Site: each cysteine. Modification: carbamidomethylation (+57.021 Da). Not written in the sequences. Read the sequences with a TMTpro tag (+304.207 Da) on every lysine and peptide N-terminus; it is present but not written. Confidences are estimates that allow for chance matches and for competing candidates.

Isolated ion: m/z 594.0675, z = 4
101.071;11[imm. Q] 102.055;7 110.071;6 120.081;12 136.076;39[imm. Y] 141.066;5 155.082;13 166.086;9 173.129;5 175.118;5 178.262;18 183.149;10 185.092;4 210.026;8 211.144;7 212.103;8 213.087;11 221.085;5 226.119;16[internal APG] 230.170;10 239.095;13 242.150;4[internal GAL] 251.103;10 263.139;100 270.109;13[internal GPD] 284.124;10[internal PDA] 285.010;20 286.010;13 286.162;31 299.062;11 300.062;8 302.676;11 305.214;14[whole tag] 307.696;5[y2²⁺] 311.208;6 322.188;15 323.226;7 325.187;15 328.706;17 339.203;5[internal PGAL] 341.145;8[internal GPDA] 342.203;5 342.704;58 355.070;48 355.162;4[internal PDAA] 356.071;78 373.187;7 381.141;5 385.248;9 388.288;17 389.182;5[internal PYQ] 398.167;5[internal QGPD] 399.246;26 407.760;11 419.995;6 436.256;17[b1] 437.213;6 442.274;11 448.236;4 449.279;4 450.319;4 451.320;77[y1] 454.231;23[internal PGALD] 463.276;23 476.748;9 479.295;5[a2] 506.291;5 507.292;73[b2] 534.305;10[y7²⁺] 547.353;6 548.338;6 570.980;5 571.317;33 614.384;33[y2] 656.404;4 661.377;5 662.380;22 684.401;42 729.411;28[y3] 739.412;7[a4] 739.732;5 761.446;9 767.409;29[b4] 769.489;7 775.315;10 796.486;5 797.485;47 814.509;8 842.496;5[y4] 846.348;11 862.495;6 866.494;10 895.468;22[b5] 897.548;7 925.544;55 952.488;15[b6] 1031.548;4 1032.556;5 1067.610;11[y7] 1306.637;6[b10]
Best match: MAPYQGPDAAPGALDYK (confidence 0.99)
Mods: only the fixed ones
Calculated mass: 2372.2332 Da
Mass error: +3.3 ppm
Precursor neutral mass: 2372.241 Da
Order not fixed by the main ion series: P3-Y4, P7-A10, P11-A13

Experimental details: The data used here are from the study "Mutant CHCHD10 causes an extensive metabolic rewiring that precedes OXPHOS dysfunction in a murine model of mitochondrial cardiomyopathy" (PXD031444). organism=Mus musculus. Experimental condition: material: heart. The protein sample was treated with trypsin for digestion. The measurements used Orbitrap Fusion Lumos as the mass spectrometer and HCD for fragmentation.